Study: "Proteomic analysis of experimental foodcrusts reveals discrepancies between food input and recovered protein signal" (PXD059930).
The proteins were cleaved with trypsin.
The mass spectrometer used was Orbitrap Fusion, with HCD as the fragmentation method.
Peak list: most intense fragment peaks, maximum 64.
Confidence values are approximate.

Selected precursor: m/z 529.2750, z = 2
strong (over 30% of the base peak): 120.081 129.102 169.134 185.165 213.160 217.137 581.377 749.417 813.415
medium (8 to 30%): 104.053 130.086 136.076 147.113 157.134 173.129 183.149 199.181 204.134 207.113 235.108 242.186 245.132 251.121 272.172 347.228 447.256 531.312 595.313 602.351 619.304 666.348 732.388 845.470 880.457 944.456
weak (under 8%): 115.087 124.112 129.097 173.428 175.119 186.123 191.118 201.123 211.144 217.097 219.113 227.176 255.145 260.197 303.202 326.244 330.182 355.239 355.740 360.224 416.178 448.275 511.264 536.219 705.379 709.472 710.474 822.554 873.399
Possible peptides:
* IMFAM(+15.99)TSIK | 99%
Modifications: oxidation on M5; Calculated mass: 1056.5348 Da; Explained intensity: 42%; From protein: 40S ribosomal protein S18 (BVRB_005520, A0A0J8B411); Residues the ladder does not order: none
Peak assignments: 147.113 [y1+], 260.197 [y2+], 347.228 [y3+], 448.275 [y4+], 595.313 [y5+], 666.348 [y6+], 813.415 [y7+], 944.456 [y8+], 245.132 [b2+], 129.102 [y1-H2O+], 130.086 [y1-NH3+], 242.186 [y2-H2O+], 531.312 [y5-CH4SO+], 602.351 [y6-CH4SO+], 749.417 [y7-CH4SO+], 880.457 [y8-CH4SO+], 217.137 [a2+], 104.053 [imm(M)], 120.081 [imm(F)]